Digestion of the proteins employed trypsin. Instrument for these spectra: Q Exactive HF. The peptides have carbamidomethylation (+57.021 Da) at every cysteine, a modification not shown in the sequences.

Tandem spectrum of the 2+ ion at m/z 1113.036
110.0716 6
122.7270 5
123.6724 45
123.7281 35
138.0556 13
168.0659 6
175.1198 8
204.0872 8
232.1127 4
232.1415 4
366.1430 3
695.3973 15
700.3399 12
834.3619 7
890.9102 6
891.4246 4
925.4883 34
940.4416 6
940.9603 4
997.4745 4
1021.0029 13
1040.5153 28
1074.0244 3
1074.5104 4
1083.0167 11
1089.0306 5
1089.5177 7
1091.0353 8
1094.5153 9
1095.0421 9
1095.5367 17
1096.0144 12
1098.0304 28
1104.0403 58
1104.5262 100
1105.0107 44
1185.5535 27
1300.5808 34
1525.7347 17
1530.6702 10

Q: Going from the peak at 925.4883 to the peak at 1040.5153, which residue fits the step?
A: The observed gap, 115.0270, agrees with the residue mass of aspartate (D), 115.0269.

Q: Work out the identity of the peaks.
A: 110.0716 = Imm-H; 175.1198 = y1; 232.1415 = y2; 695.3973 = y6; 700.3399 = b7; 834.3619 = b16²⁺; 890.9102 = b17²⁺; 925.4883 = y8; 940.4416 = b18²⁺; 997.4745 = b19²⁺; 1040.5153 = y9; 1104.5262 = prec-NH3²⁺; 1185.5535 = b12; 1300.5808 = b13; 1525.7347 = y14; 1530.6702 = b15

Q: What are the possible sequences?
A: SPSGSQRPSVSDDTEHLVNGR
How sure: 0.99
Other possibilities: none

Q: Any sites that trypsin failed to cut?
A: There are none.

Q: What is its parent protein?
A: Isoform Beta-4A of Integrin beta-4 (ITGB4, P16144-2), residues 1356 to 1376; number of other genes with the same peptide: 2.